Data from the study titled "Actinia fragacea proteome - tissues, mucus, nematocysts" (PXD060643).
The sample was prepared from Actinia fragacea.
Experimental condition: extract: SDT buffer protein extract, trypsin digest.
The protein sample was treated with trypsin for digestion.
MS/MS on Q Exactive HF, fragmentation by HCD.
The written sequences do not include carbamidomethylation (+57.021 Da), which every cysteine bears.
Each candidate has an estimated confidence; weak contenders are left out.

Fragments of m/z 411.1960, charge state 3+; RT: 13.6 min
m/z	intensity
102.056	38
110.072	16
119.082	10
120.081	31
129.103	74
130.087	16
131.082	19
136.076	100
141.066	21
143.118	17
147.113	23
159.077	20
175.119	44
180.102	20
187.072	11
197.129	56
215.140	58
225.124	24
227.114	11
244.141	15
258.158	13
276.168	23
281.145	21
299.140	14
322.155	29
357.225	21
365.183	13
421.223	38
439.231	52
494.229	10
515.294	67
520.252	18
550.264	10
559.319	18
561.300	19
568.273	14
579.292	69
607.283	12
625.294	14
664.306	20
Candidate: SRFESGEYTR 0.99
PTMs: none
Molecular formula: C52H78N16O19
Intensity explained: 47%
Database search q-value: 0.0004
Protein: Uncharacterized protein LOC116287130 isoform X1 (LOC116287130, A0A6P8HAV6)
Protein positions: 290-299
Order taken from the database: S1-R2, F3-E4
Peak labels:
102.056	38	imm. E
110.072	16	unassigned
119.082	10	unassigned
120.081	31	imm. F
129.103	74	unassigned
130.087	16	unassigned
131.082	19	unassigned
136.076	100	imm. Y
141.066	21	unassigned
143.118	17	unassigned
147.113	23	unassigned
159.077	20	unassigned
175.119	44	y1
180.102	20	unassigned
187.072	11	unassigned
197.129	56	unassigned
215.140	58	unassigned
225.124	24	unassigned
227.114	11	b2-NH3
244.141	15	b2
258.158	13	y2-H2O
276.168	23	y2
281.145	21	unassigned
299.140	14	unassigned
322.155	29	unassigned
357.225	21	unassigned
365.183	13	unassigned
421.223	38	y3-H2O
439.231	52	y3
494.229	10	unassigned
515.294	67	unassigned
520.252	18	b4
550.264	10	y4-H2O
559.319	18	unassigned
561.300	19	unassigned
568.273	14	y4
579.292	69	a5
607.283	12	b5
625.294	14	y5
664.306	20	b6